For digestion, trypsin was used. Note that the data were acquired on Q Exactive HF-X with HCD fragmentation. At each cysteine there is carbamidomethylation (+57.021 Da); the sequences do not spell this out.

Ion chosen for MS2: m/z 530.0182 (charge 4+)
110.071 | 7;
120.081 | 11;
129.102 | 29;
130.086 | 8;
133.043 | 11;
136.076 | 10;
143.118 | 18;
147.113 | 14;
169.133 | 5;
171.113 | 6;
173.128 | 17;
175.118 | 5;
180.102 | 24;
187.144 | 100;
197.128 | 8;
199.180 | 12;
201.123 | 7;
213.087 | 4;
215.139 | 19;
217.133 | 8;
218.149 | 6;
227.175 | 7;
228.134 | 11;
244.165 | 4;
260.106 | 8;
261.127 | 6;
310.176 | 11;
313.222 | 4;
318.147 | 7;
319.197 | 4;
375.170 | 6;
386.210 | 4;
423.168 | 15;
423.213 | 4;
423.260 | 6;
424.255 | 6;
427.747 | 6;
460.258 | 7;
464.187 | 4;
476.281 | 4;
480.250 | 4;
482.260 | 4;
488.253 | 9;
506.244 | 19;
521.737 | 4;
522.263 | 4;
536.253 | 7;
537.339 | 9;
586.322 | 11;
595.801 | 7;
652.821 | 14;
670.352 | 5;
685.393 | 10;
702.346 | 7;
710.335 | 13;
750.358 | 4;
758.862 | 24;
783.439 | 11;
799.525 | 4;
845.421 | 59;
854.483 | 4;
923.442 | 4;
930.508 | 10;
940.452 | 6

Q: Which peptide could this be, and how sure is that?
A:
#1 LM[Oxidation]GLGLPDGGHLTHGYYTAK (very strong, 99%)

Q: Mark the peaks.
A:
imm. H 110.071
y1-H2O 129.102
y1-NH3 130.086
imm. Y 136.076
y1 147.113
b2-CH4SO 197.128
y2-NH3 201.123
y2 218.149
int. GLG 228.134
b2 261.127
b3 318.147
y3 319.197
int. M[Oxidation]GLG 375.170
b5-CH4SO 424.255
a5 460.258
int. PDGGH 464.187
y4 482.260
b5 488.253
y14+++ 506.244
b6-CH4SO 537.339
y10++ 595.801
y12++ 652.821
y6 702.346
y13++ 710.335
y14++ 758.862
y8 940.452

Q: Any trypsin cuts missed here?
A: Zero missed sites.